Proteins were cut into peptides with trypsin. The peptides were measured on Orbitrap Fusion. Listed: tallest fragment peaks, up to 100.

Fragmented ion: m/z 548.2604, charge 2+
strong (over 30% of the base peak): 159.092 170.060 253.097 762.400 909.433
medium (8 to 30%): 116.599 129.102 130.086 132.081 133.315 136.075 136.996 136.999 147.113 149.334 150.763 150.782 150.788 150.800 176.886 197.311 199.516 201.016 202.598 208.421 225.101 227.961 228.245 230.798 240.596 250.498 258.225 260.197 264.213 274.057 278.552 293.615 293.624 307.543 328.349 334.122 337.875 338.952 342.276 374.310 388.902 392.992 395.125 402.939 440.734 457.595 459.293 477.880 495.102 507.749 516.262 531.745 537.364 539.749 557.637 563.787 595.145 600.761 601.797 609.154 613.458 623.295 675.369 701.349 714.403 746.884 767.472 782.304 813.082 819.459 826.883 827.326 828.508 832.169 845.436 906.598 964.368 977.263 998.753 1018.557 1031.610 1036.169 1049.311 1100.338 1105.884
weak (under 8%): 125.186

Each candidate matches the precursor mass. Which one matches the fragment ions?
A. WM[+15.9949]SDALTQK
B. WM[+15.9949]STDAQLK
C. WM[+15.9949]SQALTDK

Answer: B
Matched b and y ion counts: 5 for A, 7 for B and 5 for C.

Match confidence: 99%
Peaks accounted for: 147.11 (y1); 260.20 (y2); 459.29 (y4); 675.37 (y6); 762.40 (y7); 909.43 (y8); 334.12 (b2); 129.10 (y1-H2O); 130.09 (y1-NH3); 845.44 (y8-CH4SO); 516.26 (p-CH4SO(2+)); 539.75 (p-NH3(2+)); 159.09 (immonium W)